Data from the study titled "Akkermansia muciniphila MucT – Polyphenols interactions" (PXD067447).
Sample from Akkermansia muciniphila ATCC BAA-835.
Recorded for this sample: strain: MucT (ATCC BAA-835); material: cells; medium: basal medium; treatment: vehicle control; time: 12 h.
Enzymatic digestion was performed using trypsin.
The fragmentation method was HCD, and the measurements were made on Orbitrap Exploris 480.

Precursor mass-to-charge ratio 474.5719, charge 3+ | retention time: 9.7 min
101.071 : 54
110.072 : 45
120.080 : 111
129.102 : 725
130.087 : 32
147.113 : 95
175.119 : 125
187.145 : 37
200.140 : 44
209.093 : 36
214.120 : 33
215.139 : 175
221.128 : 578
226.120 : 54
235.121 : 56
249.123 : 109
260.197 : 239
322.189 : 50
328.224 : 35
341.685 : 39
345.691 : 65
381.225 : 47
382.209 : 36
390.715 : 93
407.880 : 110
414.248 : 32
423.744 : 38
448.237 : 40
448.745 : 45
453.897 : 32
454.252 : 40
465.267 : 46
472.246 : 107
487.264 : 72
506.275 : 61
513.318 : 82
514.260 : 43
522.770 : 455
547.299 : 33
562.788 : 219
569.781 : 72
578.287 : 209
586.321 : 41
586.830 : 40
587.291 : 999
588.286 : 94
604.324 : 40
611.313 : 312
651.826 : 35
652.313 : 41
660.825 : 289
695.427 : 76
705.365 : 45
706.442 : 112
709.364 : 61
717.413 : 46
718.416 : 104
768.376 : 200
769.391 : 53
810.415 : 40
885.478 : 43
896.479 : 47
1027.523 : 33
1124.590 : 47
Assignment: TFETYHRGPASR [secure]
Modified residues: none
Error: +6.4 ppm
Intensity explained: 46%
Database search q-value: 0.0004
From protein: Ribosomal RNA small subunit methyltransferase I (rsmI, B2UPG8)
Precursor neutral mass: 1420.694 Da
Peaks accounted for:
y1: 175.12
y5: 487.26
y6(2+): 322.19
y7(2+): 390.72
y8(2+): 472.25
y9(2+): 522.77
y10(2+): 587.29
y11(2+): 660.83
b2: 249.12
y9-NH3(2+): 514.26
y10-H2O(2+): 578.29
y11-H2O(2+): 651.83
y11-NH3(2+): 652.31
a2: 221.13
GPA internal: 226.12
immonium H: 110.07
immonium F: 120.08